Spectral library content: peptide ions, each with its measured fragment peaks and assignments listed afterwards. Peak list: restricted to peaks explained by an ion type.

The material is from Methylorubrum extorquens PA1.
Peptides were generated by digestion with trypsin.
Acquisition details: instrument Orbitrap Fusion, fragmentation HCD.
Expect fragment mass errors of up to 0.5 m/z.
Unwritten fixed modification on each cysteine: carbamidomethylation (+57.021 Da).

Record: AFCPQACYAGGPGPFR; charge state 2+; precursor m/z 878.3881
136.0 42 imm(Y)
175.2 38 y1
219.1 45 b2
379.1 60 b3
461.4 100 y9²⁺
476.5 69 y4 or b4
630.6 27 y6
687.5 44 y7
689.5 93 y13²⁺
758.6 50 y8
769.6 78 y14²⁺
835.6 37 b7
1081.6 31 y10
1152.7 45 y11
How sure: firm, 99%